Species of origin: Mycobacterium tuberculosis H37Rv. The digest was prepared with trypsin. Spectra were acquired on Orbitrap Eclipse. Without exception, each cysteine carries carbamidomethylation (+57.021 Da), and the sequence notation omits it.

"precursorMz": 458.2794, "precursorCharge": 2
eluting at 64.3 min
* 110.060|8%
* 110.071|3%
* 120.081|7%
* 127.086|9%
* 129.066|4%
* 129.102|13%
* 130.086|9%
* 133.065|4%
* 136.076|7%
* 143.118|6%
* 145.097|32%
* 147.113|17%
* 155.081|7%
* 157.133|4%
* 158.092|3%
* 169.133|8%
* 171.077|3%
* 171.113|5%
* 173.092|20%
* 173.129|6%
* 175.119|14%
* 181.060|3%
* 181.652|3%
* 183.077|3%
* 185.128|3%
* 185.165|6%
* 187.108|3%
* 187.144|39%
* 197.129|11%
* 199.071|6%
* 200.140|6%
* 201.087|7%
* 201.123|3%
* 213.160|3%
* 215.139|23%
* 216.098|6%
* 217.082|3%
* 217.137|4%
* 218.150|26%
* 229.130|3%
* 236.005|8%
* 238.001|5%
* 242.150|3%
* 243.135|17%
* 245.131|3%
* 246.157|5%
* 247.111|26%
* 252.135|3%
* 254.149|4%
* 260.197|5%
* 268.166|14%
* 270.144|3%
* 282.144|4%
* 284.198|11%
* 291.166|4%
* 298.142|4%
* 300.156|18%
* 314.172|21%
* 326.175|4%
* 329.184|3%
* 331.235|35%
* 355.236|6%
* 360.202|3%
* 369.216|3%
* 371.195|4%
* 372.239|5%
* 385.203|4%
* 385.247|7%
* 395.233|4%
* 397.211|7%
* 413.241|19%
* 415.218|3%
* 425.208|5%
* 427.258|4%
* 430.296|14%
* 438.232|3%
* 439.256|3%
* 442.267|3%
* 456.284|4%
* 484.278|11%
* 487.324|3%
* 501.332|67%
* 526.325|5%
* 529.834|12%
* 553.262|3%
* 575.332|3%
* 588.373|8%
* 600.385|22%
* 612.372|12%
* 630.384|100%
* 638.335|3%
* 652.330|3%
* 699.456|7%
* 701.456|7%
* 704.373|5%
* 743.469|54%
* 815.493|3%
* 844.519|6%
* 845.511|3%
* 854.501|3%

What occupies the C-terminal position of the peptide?
K, that is, lysine.

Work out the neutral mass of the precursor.
By the relation M = (m/z − 1.00728) × 2, M is 914.544 Da.

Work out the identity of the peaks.
147.113 y1; 218.150 y2; 331.235 y3; 630.384 y6; 743.469 y7; 372.239 y7++; 844.519 y8; 173.092 b2; 415.218 b4; 129.102 y1-H2O; 130.086 y1-NH3; 200.140 y2-H2O; 201.123 y2-NH3; 612.372 y6-H2O; 155.081 b2-H2O; 268.166 b3-H2O; 397.211 b4-H2O; 145.097 a2; 143.118 AV-CO internal; 157.133 LA-CO internal; 171.113 AV internal; 183.077 EA-H2O internal; 185.128 LA internal; 185.165 VL-CO internal; 187.144 TI-CO internal; 197.129 TI-H2O internal; 201.087 EA internal; 213.160 VL internal; 215.139 TI internal; 243.135 IE internal; 282.144 EAV-H2O internal; 284.198 AVL internal; 300.156 EAV internal; 314.172 IEA internal; 355.236 AVLA internal; 413.241 IEAV internal

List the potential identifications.
ATIEAVLAK
ID confidence: confident
Likely co-fragmented peptide: NAIHSSIVDFSGK (3+), giving 291.166 y3; 438.232 y4; 553.262 y5; 652.330 y6